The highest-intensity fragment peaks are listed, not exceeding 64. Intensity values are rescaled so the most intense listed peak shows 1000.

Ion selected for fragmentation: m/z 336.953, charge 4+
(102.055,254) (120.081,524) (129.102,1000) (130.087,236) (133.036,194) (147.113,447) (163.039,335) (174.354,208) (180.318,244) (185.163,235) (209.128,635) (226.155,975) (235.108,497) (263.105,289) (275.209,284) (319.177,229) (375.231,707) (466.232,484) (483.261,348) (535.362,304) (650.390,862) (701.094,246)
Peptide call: KPEQIVDFLKK (very high)
Modifications: none
Intensity explained: 82%
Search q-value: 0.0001
Source protein: Protein phosphatase 6 regulatory subunit 3 (PPP6R3, A0A3Q1MMR9)
Residues the ladder does not order: K1-P2, E3-Q4, F8-L9
Peak identities:
  102.055 immonium E
  120.081 immonium F
  129.102 y1-H2O
  130.087 y1-NH3
  147.113 y1
  209.128 b2-NH3
  226.155 b2
  235.108 internal DF-CO
  263.105 internal DF
  275.209 y2
  375.231 y6++
  466.232 b4-NH3
  483.261 b4
  535.362 y4
  650.390 y5

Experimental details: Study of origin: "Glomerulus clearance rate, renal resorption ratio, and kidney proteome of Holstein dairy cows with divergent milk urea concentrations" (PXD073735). Biological source: Bos taurus. The sample: strain: German Holstein; material: kidney cortex and medulla; medium: total mixed ration, 15% crude protein. The peptides come from proteins digested with trypsin. Spectra from Q Exactive HF.